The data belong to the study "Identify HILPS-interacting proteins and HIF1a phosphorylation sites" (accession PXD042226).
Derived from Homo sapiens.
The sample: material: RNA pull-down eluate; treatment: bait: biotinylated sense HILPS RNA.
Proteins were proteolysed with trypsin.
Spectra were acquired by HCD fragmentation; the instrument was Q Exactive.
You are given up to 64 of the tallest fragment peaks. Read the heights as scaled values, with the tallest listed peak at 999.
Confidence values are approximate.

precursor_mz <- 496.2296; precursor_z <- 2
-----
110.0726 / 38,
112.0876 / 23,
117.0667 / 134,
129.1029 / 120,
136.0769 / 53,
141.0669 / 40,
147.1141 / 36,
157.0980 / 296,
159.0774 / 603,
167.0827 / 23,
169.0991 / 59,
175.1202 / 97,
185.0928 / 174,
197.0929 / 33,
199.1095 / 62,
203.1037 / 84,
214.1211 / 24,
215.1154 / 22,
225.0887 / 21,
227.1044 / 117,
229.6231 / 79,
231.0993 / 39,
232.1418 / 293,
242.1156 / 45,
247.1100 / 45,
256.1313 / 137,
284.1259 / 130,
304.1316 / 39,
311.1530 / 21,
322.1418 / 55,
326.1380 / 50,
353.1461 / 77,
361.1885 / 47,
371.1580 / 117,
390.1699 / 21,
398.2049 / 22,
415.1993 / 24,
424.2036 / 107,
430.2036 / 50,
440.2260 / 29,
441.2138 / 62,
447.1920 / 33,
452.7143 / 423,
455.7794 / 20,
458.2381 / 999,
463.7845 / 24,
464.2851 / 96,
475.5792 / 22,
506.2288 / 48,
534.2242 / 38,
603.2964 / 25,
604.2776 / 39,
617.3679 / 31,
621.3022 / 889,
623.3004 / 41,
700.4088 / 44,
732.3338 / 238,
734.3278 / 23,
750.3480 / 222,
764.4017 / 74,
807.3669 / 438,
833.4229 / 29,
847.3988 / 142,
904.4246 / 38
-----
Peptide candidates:
  [+57.0215]-SPEYPEGR (60%)
  SPE[+57.0215]YPEGR (15%)
Localization is not certain.
Annotation for the first candidate: y1 (175.1202) | y2 (232.1418) | y3 (361.1885) | y4 (458.2381) | y4 2+ (229.6231) | y5 (621.3022) | y5 2+ (311.1530) | y6 (750.3480) | y7 (847.3988) | y7 2+ (424.2036) | b2 (242.1156) | b3 (371.1580) | b4 (534.2242) | y2-NH3 (215.1154) | y4-H2O (440.2260) | y4-NH3 (441.2138) | y5-H2O (603.2964) | y5-NH3 (604.2776) | y6-H2O (732.3338) | y7-H2O 2+ (415.1993) | b3-H2O (353.1461) | a1 (117.0667) | a2 (214.1211) | a4 (506.2288) | PE-CO internal (199.1095) | PE internal (227.1044) | PEG internal (284.1259) | PEY internal (390.1699) | YPEG internal (447.1920) | imm(R-NH3) (112.0876) | imm(Y) (136.0769)